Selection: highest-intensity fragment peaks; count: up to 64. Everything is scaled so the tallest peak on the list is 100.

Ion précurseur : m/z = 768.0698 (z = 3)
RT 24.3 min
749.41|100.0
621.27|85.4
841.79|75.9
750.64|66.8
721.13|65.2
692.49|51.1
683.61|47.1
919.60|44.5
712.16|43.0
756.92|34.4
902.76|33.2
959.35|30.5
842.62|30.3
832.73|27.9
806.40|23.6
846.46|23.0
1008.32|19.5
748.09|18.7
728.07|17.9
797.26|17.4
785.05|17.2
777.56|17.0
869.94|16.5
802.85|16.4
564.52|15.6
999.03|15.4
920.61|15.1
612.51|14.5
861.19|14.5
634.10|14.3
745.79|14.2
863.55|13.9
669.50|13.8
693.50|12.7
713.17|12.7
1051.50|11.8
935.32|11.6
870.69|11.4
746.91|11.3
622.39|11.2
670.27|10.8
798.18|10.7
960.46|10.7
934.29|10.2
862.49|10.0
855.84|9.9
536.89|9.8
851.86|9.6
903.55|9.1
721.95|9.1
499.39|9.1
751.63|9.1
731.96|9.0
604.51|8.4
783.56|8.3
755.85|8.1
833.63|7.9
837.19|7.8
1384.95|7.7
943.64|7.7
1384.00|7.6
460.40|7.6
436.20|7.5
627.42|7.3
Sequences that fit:
1) SNAIILSNNKQTVGIGAGQM[Oxidation]NR - 99%
Calculated monoisotopic mass: 2301.1859 Da
Bonds covered: 12 of 21
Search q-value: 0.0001
Observed mass: 2301.188 Da
Identified fragments: 436.20 (y3+) | 621.27 (y5+) | 692.49 (y6+) | 749.41 (y7+) | 862.49 (y8+) | 919.60 (y9+) | 460.40 (y9++) | 745.79 (y14++) | 802.85 (y15++) | 902.76 (y17++) | 959.35 (y18++) | 1051.50 (y20++) | 499.39 (b5+) | 612.51 (b6+) | 1384.00 (b13+) | 721.13 (b14++) | 777.56 (b15++) | 806.40 (b16++) | 841.79 (b17++) | 934.29 (b19++) | 837.19 (y16-H2O++) | 683.61 (b13-H2O++) | 712.16 (b14-H2O++) | 797.26 (b16-H2O++) | 832.73 (b17-H2O++) | 861.19 (b18-H2O++) | 564.52 (y4+ or y16+++) | 622.39 (y5+ isotope) | 693.50 (y6+ isotope) | 920.61 (y9+ isotope) | 1384.95 (b13+ isotope)

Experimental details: Source species: Staphylococcus aureus. Conditions of this sample: genotype: srtA deletion; treatment: albumin bait; extract: albumin pull-down. Enzyme: trypsin. Fragmentation by CID; spectra measured on LTQ Orbitrap Elite. Fragment masses are of low resolution, good to about 0.5 m/z.